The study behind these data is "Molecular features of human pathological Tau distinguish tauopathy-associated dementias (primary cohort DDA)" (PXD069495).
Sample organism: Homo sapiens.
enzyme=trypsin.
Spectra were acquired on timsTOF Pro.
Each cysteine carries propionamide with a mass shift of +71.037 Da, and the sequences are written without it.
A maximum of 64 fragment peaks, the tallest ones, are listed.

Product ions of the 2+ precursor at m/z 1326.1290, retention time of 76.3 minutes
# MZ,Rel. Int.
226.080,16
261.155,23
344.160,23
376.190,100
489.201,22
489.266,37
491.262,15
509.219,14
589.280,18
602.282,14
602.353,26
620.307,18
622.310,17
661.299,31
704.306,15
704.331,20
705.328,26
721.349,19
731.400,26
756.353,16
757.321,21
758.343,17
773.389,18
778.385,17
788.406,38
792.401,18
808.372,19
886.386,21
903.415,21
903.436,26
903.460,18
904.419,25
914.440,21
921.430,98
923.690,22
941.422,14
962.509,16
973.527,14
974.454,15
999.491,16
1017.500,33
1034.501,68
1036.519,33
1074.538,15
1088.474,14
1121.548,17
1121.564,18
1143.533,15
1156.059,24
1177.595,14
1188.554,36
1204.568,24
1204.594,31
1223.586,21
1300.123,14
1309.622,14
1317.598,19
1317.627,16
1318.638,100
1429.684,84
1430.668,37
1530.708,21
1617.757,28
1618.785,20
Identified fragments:
mz,ion
261.155,y2
344.160,b4
376.190,y3
489.201,b5-H2O
489.266,y4
602.282,b6-H2O
602.353,y5
620.307,b6
704.331,b7-NH3
721.349,b7
731.400,y6
788.406,y7
792.401,b8
903.415,b9-H2O
903.436,y8
904.419,b9-NH3
921.430,b9
1017.500,b10-NH3
1034.501,b10
1121.548,b11
1143.533,y11-NH3
1204.594,b12-H2O
1317.627,prec-NH3++
1429.684,y14
1530.708,y15
1617.757,y16
Ranking: {"TGNAYLTAELSTPDGSVADGEILDNK": "99%"}
Mods: none | Theoretical neutral mass: 2650.2610 Da | Precursor error: -6.6 ppm | Matched intensity: 51% | Bonds covered: 15 of 25 | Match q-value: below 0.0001 | Source protein: Tripartite motif-containing protein 2 (TRIM2, Q9C040) | Measured neutral mass: 2650.243 Da | Residues the ladder does not order: T1-A4, Y5-L6, P13-A18, N25-K26